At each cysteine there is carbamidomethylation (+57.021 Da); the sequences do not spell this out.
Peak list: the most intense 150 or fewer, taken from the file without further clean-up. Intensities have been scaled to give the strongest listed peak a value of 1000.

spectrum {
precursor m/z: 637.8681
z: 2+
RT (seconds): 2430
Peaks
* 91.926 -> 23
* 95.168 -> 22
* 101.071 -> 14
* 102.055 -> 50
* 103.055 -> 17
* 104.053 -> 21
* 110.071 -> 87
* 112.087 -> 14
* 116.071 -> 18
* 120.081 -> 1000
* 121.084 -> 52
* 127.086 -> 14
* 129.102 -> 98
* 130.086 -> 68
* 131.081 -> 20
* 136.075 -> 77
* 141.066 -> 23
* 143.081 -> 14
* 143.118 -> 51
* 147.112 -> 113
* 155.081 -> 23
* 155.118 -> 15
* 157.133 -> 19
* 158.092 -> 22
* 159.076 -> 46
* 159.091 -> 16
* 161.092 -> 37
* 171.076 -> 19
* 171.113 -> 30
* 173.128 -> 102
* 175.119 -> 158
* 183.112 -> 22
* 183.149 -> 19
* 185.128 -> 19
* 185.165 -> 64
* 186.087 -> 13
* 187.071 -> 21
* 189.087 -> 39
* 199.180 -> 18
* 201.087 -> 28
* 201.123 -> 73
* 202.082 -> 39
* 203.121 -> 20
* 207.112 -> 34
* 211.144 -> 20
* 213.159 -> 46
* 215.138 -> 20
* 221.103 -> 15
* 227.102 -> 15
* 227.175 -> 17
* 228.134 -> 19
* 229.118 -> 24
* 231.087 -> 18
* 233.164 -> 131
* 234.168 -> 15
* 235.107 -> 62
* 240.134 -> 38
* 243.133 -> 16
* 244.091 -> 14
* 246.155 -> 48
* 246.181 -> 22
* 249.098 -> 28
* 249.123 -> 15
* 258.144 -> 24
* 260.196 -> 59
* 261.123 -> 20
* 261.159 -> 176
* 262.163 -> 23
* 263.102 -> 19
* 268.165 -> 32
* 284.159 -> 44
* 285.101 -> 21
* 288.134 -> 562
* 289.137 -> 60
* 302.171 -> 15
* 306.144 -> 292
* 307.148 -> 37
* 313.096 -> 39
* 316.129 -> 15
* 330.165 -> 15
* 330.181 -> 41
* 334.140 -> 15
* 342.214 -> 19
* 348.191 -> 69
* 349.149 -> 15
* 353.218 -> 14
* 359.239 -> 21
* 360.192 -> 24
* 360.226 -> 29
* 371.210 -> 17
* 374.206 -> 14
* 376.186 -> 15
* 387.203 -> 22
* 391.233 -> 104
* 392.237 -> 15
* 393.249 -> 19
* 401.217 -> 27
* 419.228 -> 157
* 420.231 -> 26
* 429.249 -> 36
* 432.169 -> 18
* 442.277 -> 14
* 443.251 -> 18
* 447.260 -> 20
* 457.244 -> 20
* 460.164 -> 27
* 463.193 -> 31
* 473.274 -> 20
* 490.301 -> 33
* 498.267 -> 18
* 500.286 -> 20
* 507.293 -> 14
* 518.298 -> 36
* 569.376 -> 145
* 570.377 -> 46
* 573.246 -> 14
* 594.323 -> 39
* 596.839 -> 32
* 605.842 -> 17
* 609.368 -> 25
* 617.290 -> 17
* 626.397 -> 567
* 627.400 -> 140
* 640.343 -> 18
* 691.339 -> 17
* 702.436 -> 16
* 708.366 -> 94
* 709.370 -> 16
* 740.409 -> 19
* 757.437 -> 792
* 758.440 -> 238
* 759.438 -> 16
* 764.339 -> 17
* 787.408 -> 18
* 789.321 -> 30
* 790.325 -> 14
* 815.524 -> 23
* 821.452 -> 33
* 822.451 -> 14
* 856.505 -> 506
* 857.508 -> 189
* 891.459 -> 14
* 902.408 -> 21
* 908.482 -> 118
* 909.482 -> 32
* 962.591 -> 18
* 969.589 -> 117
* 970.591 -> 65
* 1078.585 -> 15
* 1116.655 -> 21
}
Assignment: ASFLVMGPLLAR
Confidence: almost certain, 99%
Modifications: none
Molecular formula: C59H99N15O14S
Share of listed intensity explained: 71%
Bond coverage: 9 of 11
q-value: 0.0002
From protein: UDP-N-acetylglucosamine 1-carboxyvinyltransferase (murA1, L7VLL8)
Protein's organism: Thermoclostridium stercorarium
Ion assignments: y1 at 175.119, y2 at 246.155, y3 at 359.239, y5 at 569.376, y6 at 626.397, y7 at 757.437, y8 at 856.505, y9 at 969.589, y10 at 1116.655, b2 at 159.076, b3 at 306.144, b4 at 419.228, b5 at 518.298, y1-NH3 at 158.092, y3-NH3 at 342.214, y6-NH3 at 609.368, y7-NH3 at 740.409, b2-H2O at 141.066, b3-H2O at 288.134, b4-H2O at 401.217, b5-H2O at 500.286, a2 at 131.081, a4 at 391.233, a5 at 490.301, int GP-CO at 127.086, int GP at 155.081, int LA-CO at 157.133, int PL-CO at 183.149, int LA at 185.128, int LV-CO at 185.165, int LL-CO at 199.180, int SF-CO at 207.112, int PL at 211.144, int LV at 213.159, int LL at 227.175, int FL-CO at 233.164, int SF at 235.107, int FL at 261.159, int GPL at 268.165, int SFL-H2O at 330.181, int SFL at 348.191, int FLV at 360.226, int SFLV at 447.260, imm(M) at 104.053, imm(R-NH3) at 112.087, imm(F) at 120.081, imm(F) 13C at 121.084, int FL-CO 13C at 234.168, int FL 13C at 262.163, b3-H2O 13C at 289.137, b3 13C at 307.148, a4 13C at 392.237, b4 13C at 420.231, y5 13C at 570.377, y6 13C at 627.400, y7 13C at 758.440, y7 13C2 at 759.438, y8 13C at 857.508, y9 13C at 970.591
Likely also present: TSIFDAEAGISLNSNFVK, 3+, precursor 638.33. Ions: y1 at 147.112, b2 at 189.087, y2 at 246.181, b3 at 302.171, y3 at 393.249, y4 at 507.293, y5 at 594.323, y6 at 708.366, y7 at 821.452, y8 at 908.482, y10 at 1078.585

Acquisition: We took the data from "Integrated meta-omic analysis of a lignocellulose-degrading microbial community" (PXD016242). Recorded for this sample: organism: SEM1b microbial consortium (Ruminiclostridium thermocellum, Coprothermobacter proteolyticus, Methanothermobacter thermautotrophicus and others); material: cells from culture; medium: spruce cellulose medium; time: 18 h. Protease for the digest: trypsin. Recorded with HCD fragmentation (instrument: Q Exactive).